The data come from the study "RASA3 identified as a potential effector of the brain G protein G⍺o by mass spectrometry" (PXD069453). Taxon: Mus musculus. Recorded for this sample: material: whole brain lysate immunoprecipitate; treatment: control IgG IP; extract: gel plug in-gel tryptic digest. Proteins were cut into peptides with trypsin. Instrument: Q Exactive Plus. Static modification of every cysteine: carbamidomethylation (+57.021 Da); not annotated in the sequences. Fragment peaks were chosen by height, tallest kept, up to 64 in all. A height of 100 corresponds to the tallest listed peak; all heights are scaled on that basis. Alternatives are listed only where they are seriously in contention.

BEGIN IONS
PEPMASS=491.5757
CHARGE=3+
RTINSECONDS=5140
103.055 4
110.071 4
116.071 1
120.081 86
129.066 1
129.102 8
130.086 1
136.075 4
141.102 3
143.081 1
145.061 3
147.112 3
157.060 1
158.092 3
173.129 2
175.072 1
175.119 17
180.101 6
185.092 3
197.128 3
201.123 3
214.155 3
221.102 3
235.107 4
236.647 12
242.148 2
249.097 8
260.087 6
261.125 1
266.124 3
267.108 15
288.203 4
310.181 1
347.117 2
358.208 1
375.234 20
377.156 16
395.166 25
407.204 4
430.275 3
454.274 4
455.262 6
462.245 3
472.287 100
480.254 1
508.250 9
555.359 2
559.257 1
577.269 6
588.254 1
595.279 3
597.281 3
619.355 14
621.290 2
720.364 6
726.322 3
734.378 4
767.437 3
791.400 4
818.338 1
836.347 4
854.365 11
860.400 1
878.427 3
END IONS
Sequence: EHQISSGDFPSLR
ID confidence: firm, 99%
Other possibilities: none in contention
Modified residues: none | Formula: C63H97N19O22 | Bonds covered: 11 of 12 | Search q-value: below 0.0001 | From protein: EH domain-containing protein 1 (Ehd1, Q9WVK4) | Organism: Mus musculus | Observed mass: 1471.705 Da
Fragment matches:
Imm-H: 110.071
Imm-F: 120.081
int. SG: 145.061
int. SS-H2O: 157.060
y_1-NH3: 158.092
int. IS-CO: 173.129
int. SS: 175.072
y_1: 175.119
int. PS: 185.092
int. IS: 201.123
int. QI-CO: 214.155
y_4++: 236.647
int. QI: 242.148
b_2-H2O: 249.097
int. SGD: 260.087
int. HQ: 266.124
b_2: 267.108
y_2: 288.203
y_5++: 310.181
int. SSGD: 347.117
y_3-NH3: 358.208
y_3: 375.234
b_3-H2O: 377.156
b_3: 395.166
y_4-H2O: 454.274
y_4-NH3: 455.262
y_4: 472.287
a_4: 480.254
b_4: 508.250
b_5-H2O: 577.269
b_5: 595.279
y_5: 619.355
y_6: 734.378
y_7: 791.400
b_8-H2O: 836.347
b_8: 854.365
y_8: 878.427